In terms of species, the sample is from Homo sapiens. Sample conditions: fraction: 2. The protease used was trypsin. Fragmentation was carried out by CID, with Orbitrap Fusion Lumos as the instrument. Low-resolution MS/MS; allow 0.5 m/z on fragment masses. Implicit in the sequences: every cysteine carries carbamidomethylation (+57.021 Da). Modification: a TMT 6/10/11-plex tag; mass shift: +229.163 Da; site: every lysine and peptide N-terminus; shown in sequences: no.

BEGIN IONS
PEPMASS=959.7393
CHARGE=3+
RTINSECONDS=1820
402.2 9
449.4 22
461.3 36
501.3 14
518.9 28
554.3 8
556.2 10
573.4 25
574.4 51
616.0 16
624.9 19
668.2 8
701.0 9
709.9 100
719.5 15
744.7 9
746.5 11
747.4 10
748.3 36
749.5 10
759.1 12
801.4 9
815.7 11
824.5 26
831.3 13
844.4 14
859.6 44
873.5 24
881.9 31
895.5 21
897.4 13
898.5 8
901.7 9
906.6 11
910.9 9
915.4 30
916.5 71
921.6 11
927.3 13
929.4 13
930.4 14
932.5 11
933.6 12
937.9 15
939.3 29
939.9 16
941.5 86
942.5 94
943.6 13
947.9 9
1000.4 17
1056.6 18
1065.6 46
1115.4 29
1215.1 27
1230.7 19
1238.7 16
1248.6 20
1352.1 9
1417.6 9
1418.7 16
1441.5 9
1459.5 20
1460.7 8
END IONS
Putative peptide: GDACDHDDDNDGIPDDKDNCR (secure)
Mods: only the fixed ones
Elemental formula: C106[13C]8H175N33[15N]2O48S2
Calculated mass: 2876.1979 Da
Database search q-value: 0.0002
Taxon: Homo sapiens
Neutral mass: 2876.196 Da
Stretches of unproven order: G1-D2, A3-D5, H6-D7, N10-D11, G12-I13, P14-D15, K17-D18, N19-C20
Ion assignments: 461.3 (y5++), 518.9 (y6++), 1248.6 (y8+), 624.9 (y8++), 1418.7 (y10+), 709.9 (y10++), 824.5 (y12++), 881.9 (y13++), 939.3 (y14++), 1065.6 (y16++), 1238.7 (y19++), 402.2 (b2+), 748.3 (b5+), 1000.4 (b7+), 1115.4 (b8+), 1459.5 (b11+), 1215.1 (b18++), 1352.1 (b20++), 1056.6 (y16-H2O++), 1441.5 (b11-H2O+), 759.1 (b12++ or y11-NH3++), 921.6 (y5+ or b15++), 1460.7 (b11+ isotope)